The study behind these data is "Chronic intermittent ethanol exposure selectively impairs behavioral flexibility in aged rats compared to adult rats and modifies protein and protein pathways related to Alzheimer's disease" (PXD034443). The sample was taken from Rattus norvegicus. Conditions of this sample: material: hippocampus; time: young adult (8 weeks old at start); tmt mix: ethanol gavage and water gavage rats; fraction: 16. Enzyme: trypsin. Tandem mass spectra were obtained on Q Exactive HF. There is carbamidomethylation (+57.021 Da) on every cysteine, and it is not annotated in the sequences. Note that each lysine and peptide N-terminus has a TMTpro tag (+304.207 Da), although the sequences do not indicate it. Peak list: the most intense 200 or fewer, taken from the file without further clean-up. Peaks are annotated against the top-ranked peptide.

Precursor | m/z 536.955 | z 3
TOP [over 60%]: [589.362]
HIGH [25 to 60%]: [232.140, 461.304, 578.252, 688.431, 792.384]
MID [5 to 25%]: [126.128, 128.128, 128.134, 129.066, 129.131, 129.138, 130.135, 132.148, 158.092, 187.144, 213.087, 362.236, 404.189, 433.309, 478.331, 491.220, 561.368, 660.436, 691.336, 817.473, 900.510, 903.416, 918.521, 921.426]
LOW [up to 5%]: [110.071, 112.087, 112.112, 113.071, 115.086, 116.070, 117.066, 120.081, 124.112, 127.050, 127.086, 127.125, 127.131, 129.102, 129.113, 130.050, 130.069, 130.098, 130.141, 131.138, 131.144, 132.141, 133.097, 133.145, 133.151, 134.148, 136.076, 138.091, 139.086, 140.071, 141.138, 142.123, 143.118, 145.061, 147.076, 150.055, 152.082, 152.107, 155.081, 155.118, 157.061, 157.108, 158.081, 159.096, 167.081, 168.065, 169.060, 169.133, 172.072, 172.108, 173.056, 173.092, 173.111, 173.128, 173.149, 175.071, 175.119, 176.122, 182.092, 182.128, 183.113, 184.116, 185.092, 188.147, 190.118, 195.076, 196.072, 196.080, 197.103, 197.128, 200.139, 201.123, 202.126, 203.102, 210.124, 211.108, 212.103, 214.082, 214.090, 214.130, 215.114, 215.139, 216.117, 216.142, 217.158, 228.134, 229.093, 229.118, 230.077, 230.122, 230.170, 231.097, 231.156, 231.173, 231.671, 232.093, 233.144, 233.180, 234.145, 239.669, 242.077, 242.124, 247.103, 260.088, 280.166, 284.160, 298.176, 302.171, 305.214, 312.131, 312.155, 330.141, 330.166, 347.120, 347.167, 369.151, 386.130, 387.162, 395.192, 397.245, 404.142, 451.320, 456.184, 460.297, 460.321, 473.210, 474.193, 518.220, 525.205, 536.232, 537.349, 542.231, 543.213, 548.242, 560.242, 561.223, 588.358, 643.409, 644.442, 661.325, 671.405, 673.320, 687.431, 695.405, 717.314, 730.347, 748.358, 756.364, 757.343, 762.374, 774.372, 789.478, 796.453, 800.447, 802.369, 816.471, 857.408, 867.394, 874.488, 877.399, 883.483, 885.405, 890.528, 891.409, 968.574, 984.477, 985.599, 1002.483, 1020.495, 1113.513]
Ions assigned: 175.12 -> y(1); 232.14 -> y(2); 347.17 -> y(3); 404.19 -> y(4); 491.22 -> y(5); 578.25 -> y(6); 691.34 -> y(7); 792.38 -> y(8); 921.43 -> y(9); 1020.50 -> y(10); 362.24 -> b(1); 461.30 -> b(2); 589.36 -> b(3); 688.43 -> b(4); 817.47 -> b(5); 918.52 -> b(6); 157.11 -> y(1)-H2O; 158.09 -> y(1)-NH3; 214.13 -> y(2)-H2O; 215.11 -> y(2)-NH3; 330.14 -> y(3)-NH3; 387.16 -> y(4)-NH3; 473.21 -> y(5)-H2O; 474.19 -> y(5)-NH3; 560.24 -> y(6)-H2O; 561.22 -> y(6)-NH3; 673.32 -> y(7)-H2O; 774.37 -> y(8)-H2O; 903.42 -> y(9)-H2O; 1002.48 -> y(10)-H2O; 671.41 -> b(4)-NH3; 800.45 -> b(5)-NH3; 900.51 -> b(6)-H2O; 433.31 -> a(2); 561.37 -> a(3); 660.44 -> a(4); 789.48 -> a(5); 890.53 -> a(6); 117.07 -> SG-CO internal; 127.05 -> SG-H2O internal; 145.06 -> SG internal; 147.08 -> SS-CO internal; 157.06 -> SS-H2O internal; 173.06 -> GD internal; 173.13 -> IS-CO internal; 175.07 -> SS internal; 183.11 -> IS-H2O internal; 187.14 -> TI-CO internal; 197.13 -> TI-H2O internal; 200.14 -> VQ-CO internal; 201.12 -> IS internal; 203.10 -> ET-CO internal; 211.11 -> VE-H2O internal; 213.09 -> ET-H2O internal; 214.08 -> SSG-H2O internal; 215.14 -> TI internal; 228.13 -> VQ internal; 229.12 -> VE internal; 230.08 -> GDG internal; 231.10 -> ET internal; 232.09 -> SSG internal; 242.08 -> SGD-H2O internal; 260.09 -> SGD internal; 284.16 -> TIS-H2O internal; 302.17 -> TIS internal; 312.16 -> VET-H2O internal; 330.17 -> VET internal; 347.12 -> SSGD internal; 112.09 -> Imm-R-NH3; 129.11 -> Imm-R; 305.21 -> cleaved tag; 126.13 -> reporter; 127.13 -> reporter; 127.13 -> reporter; 128.13 -> reporter; 128.13 -> reporter; 129.13 -> reporter; 129.14 -> reporter; 130.14 -> reporter; 130.14 -> reporter; 131.14 -> reporter; 131.14 -> reporter; 132.14 -> reporter; 132.15 -> reporter; 133.15 -> reporter; 133.15 -> reporter; 134.15 -> reporter; 159.10 -> y(1)-NH3 M+1; 176.12 -> y(1) M+1; 184.12 -> IS-H2O internal M+1; 188.15 -> TI-CO internal M+1; 202.13 -> IS internal M+1; 214.09 -> ET-H2O internal M+1; 216.12 -> y(2)-NH3 M+1; 216.14 -> TI internal M+1; 230.12 -> VE internal M+1; 233.14 -> y(2) M+1; 234.15 -> y(2) M+2
Candidate peptides:
1. GVQVETISSGDGR - 99%
Chemical formula: C60[13C]7H114N18[15N]2O25
Theoretical neutral mass: 1607.8440 Da
Backbone bonds with an ion: 12 of 12
Organism: Rattus norvegicus